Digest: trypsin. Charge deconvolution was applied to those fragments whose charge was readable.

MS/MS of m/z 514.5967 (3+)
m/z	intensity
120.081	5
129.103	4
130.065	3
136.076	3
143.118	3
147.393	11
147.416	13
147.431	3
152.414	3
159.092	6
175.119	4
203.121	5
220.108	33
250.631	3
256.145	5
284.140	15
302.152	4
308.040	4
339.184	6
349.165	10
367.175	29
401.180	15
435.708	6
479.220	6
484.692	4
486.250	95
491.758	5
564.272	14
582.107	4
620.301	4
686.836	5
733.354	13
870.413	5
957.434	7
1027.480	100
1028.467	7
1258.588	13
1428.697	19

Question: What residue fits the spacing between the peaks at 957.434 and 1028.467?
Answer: The residue matching the gap of 71.033 is alanine (A), residue mass 71.037.

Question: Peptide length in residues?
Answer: 14 residues in total.

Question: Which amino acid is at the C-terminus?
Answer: Arginine, symbol R.

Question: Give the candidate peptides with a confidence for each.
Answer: {"LGIMVASHNEDTVR": "very high, 99%"}

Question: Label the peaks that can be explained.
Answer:
m/z 175.119: y1
m/z 733.354: y6
m/z 367.175: y6 2+
m/z 870.413: y7
m/z 435.708: y7 2+
m/z 957.434: y8
m/z 479.220: y8 2+
m/z 1028.467: y9
m/z 564.272: y10 2+
m/z 1258.588: y11
m/z 1428.697: y13
m/z 143.118: a2
m/z 302.152: int. GIM